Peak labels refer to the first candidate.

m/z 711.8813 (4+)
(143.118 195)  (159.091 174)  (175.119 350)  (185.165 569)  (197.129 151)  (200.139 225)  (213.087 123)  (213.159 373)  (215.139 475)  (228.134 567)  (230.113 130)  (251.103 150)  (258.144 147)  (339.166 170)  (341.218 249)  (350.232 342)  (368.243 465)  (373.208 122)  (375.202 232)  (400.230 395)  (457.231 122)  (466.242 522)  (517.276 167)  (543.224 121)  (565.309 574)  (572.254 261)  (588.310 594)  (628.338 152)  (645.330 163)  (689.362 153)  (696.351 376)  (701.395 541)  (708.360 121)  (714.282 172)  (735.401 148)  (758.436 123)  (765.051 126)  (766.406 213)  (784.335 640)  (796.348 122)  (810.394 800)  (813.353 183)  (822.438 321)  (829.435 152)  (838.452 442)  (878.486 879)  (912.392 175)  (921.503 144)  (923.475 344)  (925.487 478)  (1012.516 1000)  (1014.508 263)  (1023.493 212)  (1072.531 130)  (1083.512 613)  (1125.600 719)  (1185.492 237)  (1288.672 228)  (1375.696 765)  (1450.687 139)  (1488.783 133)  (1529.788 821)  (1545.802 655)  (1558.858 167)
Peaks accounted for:
175.119: y1+
185.165: a2+
213.159: b2+
258.144: internal VGT
341.218: internal LIN
375.202: internal NLF
400.230: y3+
628.338: y5+
708.360: y12++
829.435: y14++
878.486: y7+
925.487: b17-H2O++
1014.508: y18-H2O++
1023.493: y18++
1529.788: y13+
Rank 1: VLINLFVGTDDKNSVN[Deamidated]HVIHIDQPR [toss-up]; or VLINLFVGTDDKN[Deamidated]SVNHVIHIDQPR [long shot]
Too few site-determining ions to place the modification firmly.
Observed mass: 2843.496 Da

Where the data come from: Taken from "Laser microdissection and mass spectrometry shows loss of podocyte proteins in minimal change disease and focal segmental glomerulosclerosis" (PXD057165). The specimen is from Homo sapiens. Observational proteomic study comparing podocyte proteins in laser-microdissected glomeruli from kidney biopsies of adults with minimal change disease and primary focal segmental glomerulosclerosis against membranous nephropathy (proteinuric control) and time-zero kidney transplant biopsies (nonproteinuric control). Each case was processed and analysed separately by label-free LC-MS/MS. The sample: material: kidney glomeruli (laser-microdissected, FFPE biopsy); clinical group: membranous nephropathy. Proteins were cut into peptides with trypsin. Recorded on Q Exactive.